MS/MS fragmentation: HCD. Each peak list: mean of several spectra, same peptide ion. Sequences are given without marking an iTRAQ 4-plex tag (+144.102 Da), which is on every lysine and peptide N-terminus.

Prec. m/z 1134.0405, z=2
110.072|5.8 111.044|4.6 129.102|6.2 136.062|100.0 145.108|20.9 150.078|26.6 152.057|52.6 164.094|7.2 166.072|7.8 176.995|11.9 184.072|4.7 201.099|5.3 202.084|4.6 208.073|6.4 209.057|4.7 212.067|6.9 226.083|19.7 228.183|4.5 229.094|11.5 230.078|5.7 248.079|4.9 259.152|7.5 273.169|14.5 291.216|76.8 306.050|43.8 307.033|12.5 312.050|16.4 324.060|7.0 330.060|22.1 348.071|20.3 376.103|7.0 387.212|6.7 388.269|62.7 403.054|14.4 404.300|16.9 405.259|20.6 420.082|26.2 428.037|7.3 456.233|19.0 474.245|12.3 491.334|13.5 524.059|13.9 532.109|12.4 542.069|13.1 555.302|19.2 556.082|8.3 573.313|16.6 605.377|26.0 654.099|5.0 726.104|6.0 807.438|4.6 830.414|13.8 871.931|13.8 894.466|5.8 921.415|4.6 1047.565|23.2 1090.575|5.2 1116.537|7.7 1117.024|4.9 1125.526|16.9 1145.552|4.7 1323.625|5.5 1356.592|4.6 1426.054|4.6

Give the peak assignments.
y1: 291.22
y2: 404.30
y3: 491.33
y4: 605.38
y6: 807.44
y7: 894.47
y11: 1323.63
b1: 273.17
b2: 387.21
b3: 474.25
b4: 573.31
b6: 830.41
b3-H2O: 456.23
b4-H2O: 555.30
b11-NH3: 1356.59
precursor-NH3++: 1125.53
intact tag: 145.11

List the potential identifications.
QNSVEQNNNSNSSDNSIK
Assignment confidence: 99%
Also possible: none found